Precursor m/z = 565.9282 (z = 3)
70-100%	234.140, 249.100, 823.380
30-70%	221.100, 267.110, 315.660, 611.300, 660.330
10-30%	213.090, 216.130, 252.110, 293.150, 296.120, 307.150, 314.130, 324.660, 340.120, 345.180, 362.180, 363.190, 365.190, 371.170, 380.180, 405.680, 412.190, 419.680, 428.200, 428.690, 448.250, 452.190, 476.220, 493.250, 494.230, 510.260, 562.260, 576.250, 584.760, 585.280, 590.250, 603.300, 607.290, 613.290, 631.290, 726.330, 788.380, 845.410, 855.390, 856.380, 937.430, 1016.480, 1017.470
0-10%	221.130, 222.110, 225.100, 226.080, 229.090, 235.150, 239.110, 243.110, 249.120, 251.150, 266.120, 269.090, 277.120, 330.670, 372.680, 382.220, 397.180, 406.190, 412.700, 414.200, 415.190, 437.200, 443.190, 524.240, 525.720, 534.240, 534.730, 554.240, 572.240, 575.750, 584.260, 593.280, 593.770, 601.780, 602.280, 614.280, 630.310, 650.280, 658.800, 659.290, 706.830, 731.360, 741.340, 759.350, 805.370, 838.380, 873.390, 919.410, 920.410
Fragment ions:
| m/z | ion |
|---|---|
| 216.130 | y2-H2O |
| 239.110 | a2 |
| 243.110 | int QN |
| 249.100 | b2-H2O |
| 251.150 | int HL |
| 252.110 | int NH |
| 267.110 | b2 |
| 277.120 | int FE |
| 307.150 | b5-H2O++ |
| 345.180 | y3-H2O |
| 362.180 | b3-H2O |
| 363.190 | y3 |
| 365.190 | int HLN |
| 371.170 | b6-H2O++ |
| 380.180 | b6++ |
| 412.190 | y7++ |
| 428.200 | b7-H2O++ |
| 428.690 | b7-NH3++ |
| 437.200 | b7++ |
| 476.220 | b4-H2O |
| 493.250 | int LNHQ |
| 494.230 | b4 |
| 510.260 | y4 |
| 524.240 | y9-H2O++ |
| 534.240 | b9-H2O++ |
| 534.730 | b9-NH3++ |
| 584.760 | b10-H2O++ |
| 593.770 | b10++ |
| 601.780 | y10++ |
| 602.280 | y10++ isotope |
| 603.300 | a5 |
| 611.300 | y5 |
| 613.290 | b5-H2O |
| 614.280 | b5-NH3 |
| 631.290 | b5 |
| 650.280 | y11-NH3++ |
| 658.800 | y11++ |
| 706.830 | y12-NH3++ |
| 726.330 | y6 |
| 731.360 | a6 |
| 741.340 | b6-H2O |
| 759.350 | b6 |
| 805.370 | y7-H2O |
| 823.380 | y7 |
| 855.390 | b7-H2O |
| 856.380 | b7-NH3 |
| 873.390 | b7 |
| 919.410 | y8-H2O |
| 920.410 | y8-NH3 |
| 937.430 | y8 |
Possible sequences:
1) EHLNHQNPDTFESK [0.99]
Mods: none
Calculated mass: 1694.7649 Da
Precursor mass error: -1.2 ppm
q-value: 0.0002
Source protein: Nucleobindin-2 (Nucb2, Q9JI85)
Organism: Rattus norvegicus
Termini: one end was not made by the enzyme
Order not fixed by the main ion series: E1-H2, E12-K14

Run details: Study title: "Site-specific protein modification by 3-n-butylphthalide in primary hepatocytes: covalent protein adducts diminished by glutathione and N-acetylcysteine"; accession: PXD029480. The sample was sourced from Rattus norvegicus. Primary rat hepatocyte proteins digested and analysed by LC-MS/MS on a Q Exactive HF-X to identify 3-OH-NBP-modified Cys, Lys and Ser sites. Enzyme used for proteolysis: trypsin. The instrument used was Q Exactive HF-X.